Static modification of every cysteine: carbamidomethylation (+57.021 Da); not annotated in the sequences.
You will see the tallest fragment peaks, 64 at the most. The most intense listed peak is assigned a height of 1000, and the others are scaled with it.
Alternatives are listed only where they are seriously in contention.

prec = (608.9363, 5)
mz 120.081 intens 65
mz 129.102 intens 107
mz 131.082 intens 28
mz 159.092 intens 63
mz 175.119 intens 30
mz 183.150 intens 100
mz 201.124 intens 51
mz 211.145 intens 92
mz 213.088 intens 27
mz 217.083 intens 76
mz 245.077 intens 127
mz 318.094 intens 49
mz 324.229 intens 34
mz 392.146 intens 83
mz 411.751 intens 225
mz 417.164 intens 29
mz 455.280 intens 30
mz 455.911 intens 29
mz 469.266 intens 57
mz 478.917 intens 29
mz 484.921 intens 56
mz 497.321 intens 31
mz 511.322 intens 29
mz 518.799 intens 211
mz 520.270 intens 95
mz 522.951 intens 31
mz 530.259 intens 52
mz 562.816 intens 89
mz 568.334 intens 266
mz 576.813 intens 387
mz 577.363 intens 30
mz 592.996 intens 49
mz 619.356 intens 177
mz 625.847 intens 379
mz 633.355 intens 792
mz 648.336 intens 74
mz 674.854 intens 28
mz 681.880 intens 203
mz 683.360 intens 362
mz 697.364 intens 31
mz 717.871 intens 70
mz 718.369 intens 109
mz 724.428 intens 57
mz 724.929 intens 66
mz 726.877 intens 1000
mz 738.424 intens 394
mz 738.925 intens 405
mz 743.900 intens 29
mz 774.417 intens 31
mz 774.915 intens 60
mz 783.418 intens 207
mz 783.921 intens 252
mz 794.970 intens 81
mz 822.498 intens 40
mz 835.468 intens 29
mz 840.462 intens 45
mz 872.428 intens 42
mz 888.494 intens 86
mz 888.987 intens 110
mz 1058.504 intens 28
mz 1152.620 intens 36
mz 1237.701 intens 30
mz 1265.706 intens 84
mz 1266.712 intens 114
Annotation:
120.08,imm F
175.12,y1
183.15,int IP-CO
201.12,int IS
211.15,int IP
217.08,a2
245.08,b2
318.09,int SDD
324.23,int LIP
392.15,b3
411.75,y6 2+
417.16,int SDDV
455.91,y11 3+
469.27,y7 2+
484.92,y12 3+
518.80,y8 2+
520.27,b9 2+
568.33,y9 2+
576.81,b10 2+
625.85,y10 2+
633.36,b11 2+
674.85,y11-NH3 2+
681.88,b12 2+
683.36,y11 2+
717.87,y12-H2O 2+
718.37,y12-NH3 2+
726.88,y12 2+
738.42,b13 2+
738.93,b13 2+ M+1
774.42,y13-H2O 2+
783.42,y13 2+
783.92,y13 2+ M+1
794.97,b14 2+
822.50,y6
888.49,y15 2+
1152.62,b10
1237.70,a11
1265.71,b11
1266.71,b11 M+1
Top hit: DEFLAHRIGLIPLISDDVVDKIRYSR
Estimated probability: 99%
Matched intensity: 83%
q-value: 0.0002
From protein: DNA-directed RNA polymerase II subunit RPB3 (LOC113504974, A0A7E5WR91)
Protein's organism: Trichoplusia ni
Measured neutral mass: 3039.645 Da
Order not shown by the fragments: D1-E2, L4-G9, K21-S25

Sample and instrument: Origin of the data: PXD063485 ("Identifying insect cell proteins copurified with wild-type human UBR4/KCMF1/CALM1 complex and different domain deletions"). This one is from Trichoplusia ni. Recorded for this sample: strain: High Five cells; material: purified recombinant human UBR4/KCMF1/CALM1 complex with copurified insect proteins; extract: HisTrap affinity and size-exclusion purification. The digestion used Asp-N. The peptide ions were fragmented by HCD; the mass spectrometer was Orbitrap Exploris 480.